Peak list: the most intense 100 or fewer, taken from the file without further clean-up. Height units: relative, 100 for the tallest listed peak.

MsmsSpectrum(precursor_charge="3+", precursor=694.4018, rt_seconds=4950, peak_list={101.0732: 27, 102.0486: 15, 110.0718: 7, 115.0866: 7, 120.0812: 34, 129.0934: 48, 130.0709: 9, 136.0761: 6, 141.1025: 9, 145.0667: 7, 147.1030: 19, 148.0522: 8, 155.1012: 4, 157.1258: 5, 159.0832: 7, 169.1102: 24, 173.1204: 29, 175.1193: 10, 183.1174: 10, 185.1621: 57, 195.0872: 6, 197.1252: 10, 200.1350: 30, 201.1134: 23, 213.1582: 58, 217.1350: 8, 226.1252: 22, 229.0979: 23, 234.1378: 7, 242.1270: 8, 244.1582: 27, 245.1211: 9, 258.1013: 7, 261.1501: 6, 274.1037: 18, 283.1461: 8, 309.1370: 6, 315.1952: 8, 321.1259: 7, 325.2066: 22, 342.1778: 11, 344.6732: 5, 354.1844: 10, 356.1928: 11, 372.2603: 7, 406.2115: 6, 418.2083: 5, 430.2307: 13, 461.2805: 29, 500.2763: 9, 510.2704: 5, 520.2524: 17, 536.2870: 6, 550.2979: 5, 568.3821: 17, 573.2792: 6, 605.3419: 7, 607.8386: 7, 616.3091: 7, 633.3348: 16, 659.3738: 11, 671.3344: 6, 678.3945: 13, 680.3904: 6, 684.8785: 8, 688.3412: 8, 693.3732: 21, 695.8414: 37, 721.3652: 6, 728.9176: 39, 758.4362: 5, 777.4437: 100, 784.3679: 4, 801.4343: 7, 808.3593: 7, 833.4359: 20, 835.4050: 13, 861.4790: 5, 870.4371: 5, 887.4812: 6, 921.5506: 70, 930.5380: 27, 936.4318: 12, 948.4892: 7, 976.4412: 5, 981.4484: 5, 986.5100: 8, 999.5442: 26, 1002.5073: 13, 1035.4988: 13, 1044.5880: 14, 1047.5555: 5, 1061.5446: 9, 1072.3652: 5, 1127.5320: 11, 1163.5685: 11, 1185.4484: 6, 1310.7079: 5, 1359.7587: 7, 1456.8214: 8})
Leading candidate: VIFPAPPPNNIPQGAPVKPK
Probability: 90%
Modified residues: none | Molecular formula: C99H157N25O24 | Calculated mass: 2080.1833 Da | Mass error: +0.1 ppm | Taxon: Gallus gallus | Order taken from the database: V1-I2, P4-A5, P8-N10, P12-A15, P16-V17, K18-K20
Fragment annotation: 777.44 (y15^2), 921.55 (y9), 213.16 (b2), 185.16 (a2), 728.92 (y14^2), 120.08 (imm F), 461.28 (y9^2), 520.25 (internal-PPPNN), 568.38 (y5), 633.33 (internal-PPPNNI), 342.18 (internal-NNI), 1456.82 (y14), 1359.76 (y13), 372.26 (y3), 680.39 (y13^2), 406.21 (internal-PPPN), 861.48 (y17^2), 550.30 (internal-PQGAPV), 1047.56 (b10)

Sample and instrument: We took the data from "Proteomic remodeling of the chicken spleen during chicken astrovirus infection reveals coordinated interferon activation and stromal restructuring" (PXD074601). The sample comes from Gallus gallus. Conditions of this sample: strain: specific-pathogen-free White Leghorn; material: spleen; time: 4 days post-infection. The peptides result from digestion with trypsin. Data acquired on Q Exactive.